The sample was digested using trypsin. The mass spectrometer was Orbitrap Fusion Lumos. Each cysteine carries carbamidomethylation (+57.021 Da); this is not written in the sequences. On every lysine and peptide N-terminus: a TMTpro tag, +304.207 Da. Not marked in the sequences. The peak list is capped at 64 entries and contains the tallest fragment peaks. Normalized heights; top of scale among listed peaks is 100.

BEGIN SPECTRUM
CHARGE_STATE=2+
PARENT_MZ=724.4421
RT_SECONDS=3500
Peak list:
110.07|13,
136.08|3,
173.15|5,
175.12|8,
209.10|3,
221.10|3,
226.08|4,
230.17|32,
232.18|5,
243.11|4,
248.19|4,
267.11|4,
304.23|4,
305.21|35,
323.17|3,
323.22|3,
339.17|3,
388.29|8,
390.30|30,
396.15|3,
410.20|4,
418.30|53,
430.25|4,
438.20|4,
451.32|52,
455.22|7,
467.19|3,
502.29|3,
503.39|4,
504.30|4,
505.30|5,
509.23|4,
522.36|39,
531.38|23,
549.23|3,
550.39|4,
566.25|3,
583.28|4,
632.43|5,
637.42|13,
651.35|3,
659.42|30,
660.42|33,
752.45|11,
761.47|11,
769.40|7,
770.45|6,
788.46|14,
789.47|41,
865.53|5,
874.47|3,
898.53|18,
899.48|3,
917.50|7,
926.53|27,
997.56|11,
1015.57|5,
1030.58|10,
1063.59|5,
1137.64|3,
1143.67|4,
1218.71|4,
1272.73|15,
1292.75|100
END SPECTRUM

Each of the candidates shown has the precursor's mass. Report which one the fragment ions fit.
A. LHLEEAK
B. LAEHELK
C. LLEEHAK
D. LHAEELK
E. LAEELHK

The answer is LLEEHAK, option C. b and y ions with a match: 6 for A, 4 for B, 12 for C, 4 for D and 4 for E.

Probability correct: 0.99
Assignments:
Imm-H 110.07
int HA 209.10
int EH 267.11
whole tag 305.21
a1 390.30
int EEH 396.15
b1 418.30
y1 451.32
int EEHA 467.19
a2 503.39
int LEEH 509.23
y2 522.36
b2 531.38
a3 632.43
y3 659.42
b3 660.42
a4 761.47
y4-H2O 770.45
y4 788.46
b4 789.47
a5 898.53
y5-H2O 899.48
y5 917.50
b5 926.53
b6 997.56
y6 1030.58